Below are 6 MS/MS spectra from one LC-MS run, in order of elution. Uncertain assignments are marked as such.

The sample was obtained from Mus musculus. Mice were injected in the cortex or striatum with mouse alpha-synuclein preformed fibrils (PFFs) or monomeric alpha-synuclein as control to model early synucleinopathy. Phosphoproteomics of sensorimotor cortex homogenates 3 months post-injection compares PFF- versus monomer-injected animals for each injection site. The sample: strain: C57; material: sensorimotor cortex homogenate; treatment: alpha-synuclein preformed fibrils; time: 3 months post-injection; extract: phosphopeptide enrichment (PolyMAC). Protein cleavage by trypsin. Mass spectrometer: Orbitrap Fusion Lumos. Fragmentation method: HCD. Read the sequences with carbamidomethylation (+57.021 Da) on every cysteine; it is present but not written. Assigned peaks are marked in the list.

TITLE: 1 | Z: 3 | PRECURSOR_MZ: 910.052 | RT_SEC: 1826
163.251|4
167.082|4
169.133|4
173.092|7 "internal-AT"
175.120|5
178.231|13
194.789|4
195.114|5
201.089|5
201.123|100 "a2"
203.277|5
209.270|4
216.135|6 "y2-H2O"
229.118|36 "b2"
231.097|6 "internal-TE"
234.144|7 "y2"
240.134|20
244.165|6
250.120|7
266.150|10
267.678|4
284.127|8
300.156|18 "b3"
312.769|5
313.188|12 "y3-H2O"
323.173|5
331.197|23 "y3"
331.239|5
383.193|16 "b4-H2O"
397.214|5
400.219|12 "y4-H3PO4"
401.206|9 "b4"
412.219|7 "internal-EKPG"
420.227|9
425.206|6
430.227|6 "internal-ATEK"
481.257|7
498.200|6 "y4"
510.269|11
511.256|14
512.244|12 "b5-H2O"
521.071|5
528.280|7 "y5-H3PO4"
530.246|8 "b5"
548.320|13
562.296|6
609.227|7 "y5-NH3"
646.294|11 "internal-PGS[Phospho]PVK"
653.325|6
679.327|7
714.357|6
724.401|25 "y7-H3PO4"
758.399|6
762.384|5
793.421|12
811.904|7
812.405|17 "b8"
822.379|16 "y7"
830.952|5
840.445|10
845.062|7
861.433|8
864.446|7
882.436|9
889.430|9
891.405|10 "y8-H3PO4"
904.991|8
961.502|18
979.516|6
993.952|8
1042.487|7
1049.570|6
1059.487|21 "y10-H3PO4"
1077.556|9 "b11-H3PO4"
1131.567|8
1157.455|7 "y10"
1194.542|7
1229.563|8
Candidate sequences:
1) DIATEKPGS[Phospho]PVKST[Phospho]PAS[Phospho]PVQS[Phospho]PSK | 50%
2) DIATEKPGS[Phospho]PVKS[Phospho]TPAS[Phospho]PVQS[Phospho]PSK | 30%
3) DIATEKPGSPVKS[Phospho]T[Phospho]PAS[Phospho]PVQS[Phospho]PSK | 10%
The fragments leave the site open.

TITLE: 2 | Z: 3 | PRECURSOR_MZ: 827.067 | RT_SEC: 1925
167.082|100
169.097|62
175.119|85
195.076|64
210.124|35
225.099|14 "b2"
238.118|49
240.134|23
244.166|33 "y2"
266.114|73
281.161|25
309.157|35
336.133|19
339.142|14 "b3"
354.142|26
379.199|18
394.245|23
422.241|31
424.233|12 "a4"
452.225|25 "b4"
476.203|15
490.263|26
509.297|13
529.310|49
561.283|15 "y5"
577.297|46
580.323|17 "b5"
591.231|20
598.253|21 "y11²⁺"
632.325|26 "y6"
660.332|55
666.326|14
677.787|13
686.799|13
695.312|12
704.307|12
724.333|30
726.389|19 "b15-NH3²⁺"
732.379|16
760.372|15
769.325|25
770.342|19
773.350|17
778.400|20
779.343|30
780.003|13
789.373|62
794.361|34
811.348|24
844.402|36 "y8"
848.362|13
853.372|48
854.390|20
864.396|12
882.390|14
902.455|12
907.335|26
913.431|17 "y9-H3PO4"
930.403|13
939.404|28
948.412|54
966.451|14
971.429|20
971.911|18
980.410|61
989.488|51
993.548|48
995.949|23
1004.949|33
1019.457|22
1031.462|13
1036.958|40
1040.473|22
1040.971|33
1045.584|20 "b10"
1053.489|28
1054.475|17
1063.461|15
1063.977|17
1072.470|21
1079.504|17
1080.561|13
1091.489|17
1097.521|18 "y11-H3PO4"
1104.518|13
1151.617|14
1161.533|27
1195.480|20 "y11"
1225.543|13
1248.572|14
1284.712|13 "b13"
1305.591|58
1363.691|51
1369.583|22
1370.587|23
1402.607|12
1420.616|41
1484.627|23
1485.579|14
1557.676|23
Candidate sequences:
1) HSNLKPAPTVPAAPSS[Phospho]PDATSEPK | 60%
2) HSNLKPAPTVPAAPS[Phospho]SPDATSEPK | 5%
The fragments leave the site open.

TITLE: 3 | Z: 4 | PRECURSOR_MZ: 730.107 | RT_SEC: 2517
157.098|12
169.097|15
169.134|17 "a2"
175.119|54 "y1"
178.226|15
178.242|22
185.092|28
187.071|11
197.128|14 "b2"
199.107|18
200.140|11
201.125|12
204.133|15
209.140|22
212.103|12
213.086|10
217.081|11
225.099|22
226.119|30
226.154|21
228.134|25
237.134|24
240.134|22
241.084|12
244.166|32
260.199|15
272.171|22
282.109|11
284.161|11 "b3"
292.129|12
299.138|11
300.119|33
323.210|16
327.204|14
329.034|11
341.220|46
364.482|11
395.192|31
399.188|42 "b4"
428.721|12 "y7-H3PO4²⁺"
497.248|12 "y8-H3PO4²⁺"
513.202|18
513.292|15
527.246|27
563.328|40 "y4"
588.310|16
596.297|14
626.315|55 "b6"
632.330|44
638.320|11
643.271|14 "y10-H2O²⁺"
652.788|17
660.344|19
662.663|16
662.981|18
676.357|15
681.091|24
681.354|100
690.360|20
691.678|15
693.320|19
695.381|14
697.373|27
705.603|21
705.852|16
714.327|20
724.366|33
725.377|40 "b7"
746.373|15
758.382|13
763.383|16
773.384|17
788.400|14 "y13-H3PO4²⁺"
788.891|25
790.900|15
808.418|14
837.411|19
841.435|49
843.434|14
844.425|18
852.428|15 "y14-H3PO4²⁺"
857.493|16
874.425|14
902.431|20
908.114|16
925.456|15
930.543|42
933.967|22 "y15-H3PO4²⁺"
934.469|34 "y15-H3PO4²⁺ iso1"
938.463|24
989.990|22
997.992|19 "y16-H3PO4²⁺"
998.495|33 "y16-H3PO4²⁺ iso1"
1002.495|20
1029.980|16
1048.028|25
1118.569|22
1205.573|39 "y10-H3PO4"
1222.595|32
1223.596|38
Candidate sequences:
1) VPSDVQVVQYQELKPDHSHS[Phospho]PYKR with an M+1 precursor | 60%
2) VPSDVQVVQYQELKPDHS[Phospho]HSPYKR with an M+1 precursor | 30%
The fragments leave the site open.

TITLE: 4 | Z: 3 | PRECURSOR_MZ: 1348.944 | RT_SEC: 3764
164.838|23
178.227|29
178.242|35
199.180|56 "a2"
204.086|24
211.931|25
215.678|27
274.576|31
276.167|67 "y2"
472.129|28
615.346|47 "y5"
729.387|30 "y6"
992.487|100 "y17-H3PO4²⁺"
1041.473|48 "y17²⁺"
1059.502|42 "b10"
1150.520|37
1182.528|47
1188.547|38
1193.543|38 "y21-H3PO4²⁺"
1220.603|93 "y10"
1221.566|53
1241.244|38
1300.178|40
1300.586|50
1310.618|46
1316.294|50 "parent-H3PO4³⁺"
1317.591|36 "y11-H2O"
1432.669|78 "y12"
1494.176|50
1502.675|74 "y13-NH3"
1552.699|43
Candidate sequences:
1) IISAN[Deamidated]GCKVDNSSLTGESEPQT[Phospho]RSPDFTNENPLETR | 40%
2) IISANGCKVDNSSLTGESEPQTRS[Phospho]PDFTNENPLETR with an M+1 precursor | 10%
3) IISANGCKVDN[Deamidated]SSLTGESEPQT[Phospho]RSPDFTNENPLETR | 10%

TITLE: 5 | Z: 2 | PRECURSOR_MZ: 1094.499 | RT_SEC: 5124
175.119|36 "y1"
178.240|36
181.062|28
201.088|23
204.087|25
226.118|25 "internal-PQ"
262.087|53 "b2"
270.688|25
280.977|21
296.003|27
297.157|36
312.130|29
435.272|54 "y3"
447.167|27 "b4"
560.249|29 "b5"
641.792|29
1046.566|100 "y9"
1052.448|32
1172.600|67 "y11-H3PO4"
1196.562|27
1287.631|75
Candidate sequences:
1) NM[Oxidation]ANLSGVNGS[Phospho]PQSALDFIR with an M+1 precursor | 85%

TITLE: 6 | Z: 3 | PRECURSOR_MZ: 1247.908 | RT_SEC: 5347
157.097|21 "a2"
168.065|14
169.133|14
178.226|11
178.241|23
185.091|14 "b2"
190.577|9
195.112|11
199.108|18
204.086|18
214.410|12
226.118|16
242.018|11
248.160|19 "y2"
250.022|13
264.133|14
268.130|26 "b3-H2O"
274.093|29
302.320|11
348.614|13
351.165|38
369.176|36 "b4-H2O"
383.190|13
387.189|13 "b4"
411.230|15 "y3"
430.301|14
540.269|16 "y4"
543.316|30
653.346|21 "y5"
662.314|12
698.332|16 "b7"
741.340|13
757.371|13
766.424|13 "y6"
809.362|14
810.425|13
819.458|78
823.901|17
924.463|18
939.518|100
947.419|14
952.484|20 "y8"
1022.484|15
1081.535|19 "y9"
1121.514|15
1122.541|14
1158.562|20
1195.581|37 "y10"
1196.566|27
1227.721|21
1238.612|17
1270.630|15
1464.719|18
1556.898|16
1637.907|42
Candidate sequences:
1) SPTTPVDPERQWNLTS[Phospho]PSEETLNEGEILEYTK with an M+1 precursor | 40%
2) SPTTPVDPERQWN[Deamidated]LT[Phospho]SPSEETLNEGEILEYTK | 15%
3) SPTTPVDPERQWNLTSPS[Phospho]EETLNEGEILEYTK with an M+1 precursor | 10%
4) SPTTPVDPERQWNLT[Phospho]SPSEETLN[Deamidated]EGEILEYTK | 5%